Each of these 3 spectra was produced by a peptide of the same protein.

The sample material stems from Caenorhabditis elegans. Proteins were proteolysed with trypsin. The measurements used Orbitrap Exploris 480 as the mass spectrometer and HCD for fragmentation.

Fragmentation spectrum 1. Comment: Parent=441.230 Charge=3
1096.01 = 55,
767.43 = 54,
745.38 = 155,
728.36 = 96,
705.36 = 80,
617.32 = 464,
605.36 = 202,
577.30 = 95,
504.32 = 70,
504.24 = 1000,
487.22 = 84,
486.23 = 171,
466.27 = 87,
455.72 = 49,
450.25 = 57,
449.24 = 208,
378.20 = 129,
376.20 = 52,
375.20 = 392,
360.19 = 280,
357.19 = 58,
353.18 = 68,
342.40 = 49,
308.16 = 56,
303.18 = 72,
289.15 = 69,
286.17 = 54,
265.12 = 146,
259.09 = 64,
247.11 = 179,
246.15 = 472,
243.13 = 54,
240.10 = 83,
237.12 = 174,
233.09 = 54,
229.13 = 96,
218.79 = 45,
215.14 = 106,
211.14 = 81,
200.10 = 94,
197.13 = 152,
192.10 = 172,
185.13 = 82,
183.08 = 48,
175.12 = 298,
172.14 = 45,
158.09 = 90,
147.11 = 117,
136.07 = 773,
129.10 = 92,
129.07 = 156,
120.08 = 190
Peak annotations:
ion	m/z
y1	175.12
y2	246.15
y3	375.20
y4	504.24
y5	617.32
y6	745.38
b2	265.12
b3	378.20
b4	449.24
b5	577.30
b6	705.36
y1-NH3	158.09
y2-NH3	229.13
y3-H2O	357.19
y4-H2O	486.23
y6-NH3	728.36
b2-H2O	247.11
b3-H2O	360.19
a2	237.12
internal LA	185.13
internal TL-H2O	197.13
internal AQ	200.10
internal TL	215.14
internal LE	243.13
internal EE	259.09
imm. Y	136.07
Proposed peptide: YTLAQQLEEAR
Probability correct: 0.99
Also possible: -

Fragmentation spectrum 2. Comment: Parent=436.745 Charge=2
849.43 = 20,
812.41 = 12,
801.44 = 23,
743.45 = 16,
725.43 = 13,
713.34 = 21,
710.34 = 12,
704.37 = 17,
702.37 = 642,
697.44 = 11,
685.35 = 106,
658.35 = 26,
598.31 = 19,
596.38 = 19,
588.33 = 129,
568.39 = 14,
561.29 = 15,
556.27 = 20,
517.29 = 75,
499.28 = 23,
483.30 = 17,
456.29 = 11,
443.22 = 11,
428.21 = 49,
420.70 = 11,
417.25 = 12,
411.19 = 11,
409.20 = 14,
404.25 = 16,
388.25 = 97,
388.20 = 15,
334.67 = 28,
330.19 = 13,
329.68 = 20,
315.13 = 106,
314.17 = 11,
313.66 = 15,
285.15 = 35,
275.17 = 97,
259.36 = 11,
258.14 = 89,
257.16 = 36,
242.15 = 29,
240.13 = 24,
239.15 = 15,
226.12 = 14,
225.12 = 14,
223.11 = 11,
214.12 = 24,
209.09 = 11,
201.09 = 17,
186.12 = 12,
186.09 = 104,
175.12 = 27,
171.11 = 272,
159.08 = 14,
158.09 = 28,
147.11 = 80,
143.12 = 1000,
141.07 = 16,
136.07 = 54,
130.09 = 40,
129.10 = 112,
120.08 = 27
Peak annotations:
ion	m/z
y1	147.11
y2	275.17
y3	388.25
y4	517.29
y5	588.33
y6	702.37
y7	801.44
b2	171.11
b3	285.15
y1-H2O	129.10
y1-NH3	130.09
y2-NH3	258.14
y4-H2O	499.28
y6-NH3	685.35
a2	143.12
a3	257.16
internal NA-CO	158.09
internal NA	186.09
internal VN-CO	186.12
internal AE	201.09
internal VN	214.12
internal LQ	242.15
internal AEL	314.17
internal NAE	315.13
internal NAEL	428.21
Proposed peptide: AVNAELQK
Probability correct: 0.99
Also possible: -

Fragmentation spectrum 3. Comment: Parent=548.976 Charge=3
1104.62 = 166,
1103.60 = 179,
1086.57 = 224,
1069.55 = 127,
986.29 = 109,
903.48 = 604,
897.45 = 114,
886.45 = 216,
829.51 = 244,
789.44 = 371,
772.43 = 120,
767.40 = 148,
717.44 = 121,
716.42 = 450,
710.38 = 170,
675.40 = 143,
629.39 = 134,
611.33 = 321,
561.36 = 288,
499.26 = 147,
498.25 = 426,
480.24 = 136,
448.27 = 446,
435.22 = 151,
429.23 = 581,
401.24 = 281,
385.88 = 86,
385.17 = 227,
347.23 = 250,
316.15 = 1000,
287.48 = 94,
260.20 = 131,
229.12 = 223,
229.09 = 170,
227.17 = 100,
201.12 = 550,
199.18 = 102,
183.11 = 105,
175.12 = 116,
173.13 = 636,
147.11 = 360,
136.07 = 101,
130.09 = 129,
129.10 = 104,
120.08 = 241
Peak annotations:
ion	m/z
y1	147.11
y2	260.20
y3	347.23
y4	448.27
y5	561.36
y6	675.40
y7	789.44
y8	903.48
y10	1103.60
b2	201.12
b3	316.15
b4	429.23
y1-H2O	129.10
y1-NH3	130.09
y8-NH3	886.45
y10-NH3	1086.57
b2-H2O	183.11
b6-H2O	611.33
a2	173.13
a4	401.24
internal LI-CO	199.18
internal LI	227.17
internal NN	229.09
internal DL	229.12
Proposed peptide: ISDLISINNNLTSIK
Probability correct: 0.99
Also possible: -

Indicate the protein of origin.
Paramyosin (unc-15, P10567).

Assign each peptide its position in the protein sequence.
YTLAQQLEEAR (233-243), AVNAELQK (403-410), ISDLISINNNLTSIK (641-655).

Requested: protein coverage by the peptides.
34 of 872 amino acid residues (4%).